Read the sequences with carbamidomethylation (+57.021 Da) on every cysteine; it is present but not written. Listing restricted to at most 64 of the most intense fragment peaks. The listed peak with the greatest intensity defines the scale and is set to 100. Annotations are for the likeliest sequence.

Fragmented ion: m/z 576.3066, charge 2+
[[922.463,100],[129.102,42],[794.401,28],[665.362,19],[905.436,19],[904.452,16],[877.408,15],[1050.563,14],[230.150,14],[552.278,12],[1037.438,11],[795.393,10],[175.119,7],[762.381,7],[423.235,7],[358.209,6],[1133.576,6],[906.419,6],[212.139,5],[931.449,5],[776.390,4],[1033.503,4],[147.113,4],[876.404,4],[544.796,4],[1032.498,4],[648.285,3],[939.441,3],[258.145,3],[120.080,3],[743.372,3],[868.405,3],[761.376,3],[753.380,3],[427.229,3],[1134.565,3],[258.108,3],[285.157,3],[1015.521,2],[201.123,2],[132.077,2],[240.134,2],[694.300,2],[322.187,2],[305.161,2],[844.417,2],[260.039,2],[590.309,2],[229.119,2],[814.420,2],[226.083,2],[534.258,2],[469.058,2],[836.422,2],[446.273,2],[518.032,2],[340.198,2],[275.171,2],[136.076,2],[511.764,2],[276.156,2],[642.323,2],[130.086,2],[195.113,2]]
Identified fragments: 120.080: immonium F, 175.119: y1, 212.139: b2-H2O, 230.150: b2, 258.108: QE internal, 305.161: y2-NH3, 322.187: y2, 340.198: b3-H2O, 358.209: b3, 423.235: y3, 552.278: y4, 665.362: y5, 776.390: y6-H2O, 794.401: y6, 904.452: y7-H2O, 905.436: y7-NH3, 922.463: y7, 1050.563: y8
Matches: {"TKQEIETFR": "99%"}
Formula: C50H82N14O17
Error: +0.4 ppm
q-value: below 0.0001
From protein: Meiosis-specific nuclear structural protein 1 (g.12365, A0A1B6FJ99)
Protein positions: 71-79
Order not shown by the fragments: none

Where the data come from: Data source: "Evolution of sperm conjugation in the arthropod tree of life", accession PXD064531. Spermatostyles microdissected from seminal vesicles, sperm removed, solubilised in Laemmli buffer, separated by SDS-PAGE into 4 slices, in-gel trypsin digestion; nanoLC C18 90 min gradient on Orbitrap Fusion Lumos, data-dependent top-20 CID MS/MS. Sample details: organism: Cuerna striata; material: spermatostyles (pooled from several males); extract: SDS-PAGE gel slice, in-gel tryptic digest; fraction: gel slice 2. The enzyme used for digestion was trypsin. Instrument for these spectra: Orbitrap Fusion Lumos.